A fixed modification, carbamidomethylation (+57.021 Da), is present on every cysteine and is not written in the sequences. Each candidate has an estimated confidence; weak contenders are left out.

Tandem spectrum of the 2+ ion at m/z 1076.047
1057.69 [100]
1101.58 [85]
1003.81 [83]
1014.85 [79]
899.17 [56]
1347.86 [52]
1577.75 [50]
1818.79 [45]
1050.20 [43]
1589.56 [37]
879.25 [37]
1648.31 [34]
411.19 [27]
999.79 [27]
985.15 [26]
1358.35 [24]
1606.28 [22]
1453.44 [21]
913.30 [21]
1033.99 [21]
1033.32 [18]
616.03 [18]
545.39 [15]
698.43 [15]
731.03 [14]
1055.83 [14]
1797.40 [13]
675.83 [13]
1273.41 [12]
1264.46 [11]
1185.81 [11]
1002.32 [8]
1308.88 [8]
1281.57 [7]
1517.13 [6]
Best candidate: M[Oxidation]ANGIADDFVSTALLATTAPR
Estimated probability: 0.90
Not ruled out: nothing close
Calculated mass: 2150.0678 Da | Share of listed intensity explained: 41% | Bond coverage: 9 of 20 | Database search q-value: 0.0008 | Residues whose order the peaks leave open: A2-N3, G4-A6, F9-V10, A13-L15, T17-R21
Fragment matches: y5+ 545.39, y6+ 616.03, y9+ 913.30, y10+ 1014.85, y11+ 1101.58, y13+ 1347.86, y15+ 1577.75, y18+ 1818.79, y20++ 1002.32, b10+ 1050.20, b10-NH3+ 1033.32, a13+ 1281.57

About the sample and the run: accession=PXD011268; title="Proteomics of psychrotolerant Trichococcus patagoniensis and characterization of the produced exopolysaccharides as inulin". The sample derives from Trichococcus patagoniensis. The sample: strain: DSM 18806T; material: cells; treatment: growth at 30 °C; extract: French press lysate, in-gel tryptic digest; fraction: gel slice b. The digesting enzyme was trypsin. Instrument and fragmentation method: LTQ Orbitrap, CID. Fragment masses are of low resolution, good to about 0.5 m/z.